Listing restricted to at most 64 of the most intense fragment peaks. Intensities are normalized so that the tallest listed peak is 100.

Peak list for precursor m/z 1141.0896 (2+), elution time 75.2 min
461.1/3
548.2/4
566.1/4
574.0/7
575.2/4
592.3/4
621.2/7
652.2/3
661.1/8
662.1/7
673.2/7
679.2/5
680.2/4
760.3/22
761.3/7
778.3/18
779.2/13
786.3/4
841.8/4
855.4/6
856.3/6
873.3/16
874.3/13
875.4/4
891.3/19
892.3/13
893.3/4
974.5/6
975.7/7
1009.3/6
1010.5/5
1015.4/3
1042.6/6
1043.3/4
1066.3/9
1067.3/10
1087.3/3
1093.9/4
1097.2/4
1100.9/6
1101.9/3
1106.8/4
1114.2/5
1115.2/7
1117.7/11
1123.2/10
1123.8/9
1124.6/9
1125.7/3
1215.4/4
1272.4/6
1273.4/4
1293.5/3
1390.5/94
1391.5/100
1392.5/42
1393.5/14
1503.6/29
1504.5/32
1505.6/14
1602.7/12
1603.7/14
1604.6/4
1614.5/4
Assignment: SSYDLIVLPGGLGGAQTFAASEK
Match confidence: 90%
Other contenders: n/a
Calculated mass: 2280.1638 Da | Mass error: +0.4 ppm | Bonds covered: 8 of 22 | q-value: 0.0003
Labelled peaks:
y_15 13C: 1391.5
y_15: 1390.5
y_16 13C: 1504.5
y_16: 1503.6
b_7-H2O: 760.3
b_8: 891.3
b_7: 778.3
b_8-H2O: 873.3
y_17 13C: 1603.7
b_8 13C: 892.3
y_17: 1602.7
y_11: 1066.3
b_6-H2O: 661.1
b_13: 1272.4
y_10: 1009.3
b_6: 679.2
y_10 13C: 1010.5
b_5-H2O: 548.2
b_5: 566.1
b_12: 1215.4
b_13 13C: 1273.4
y_6: 652.2
y_14: 1293.5

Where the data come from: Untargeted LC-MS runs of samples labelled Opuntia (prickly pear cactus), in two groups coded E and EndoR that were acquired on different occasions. The protein sample was treated with trypsin for digestion. MS2 fragmentation method: CID. Fragment masses are of low resolution, good to about 0.5 m/z.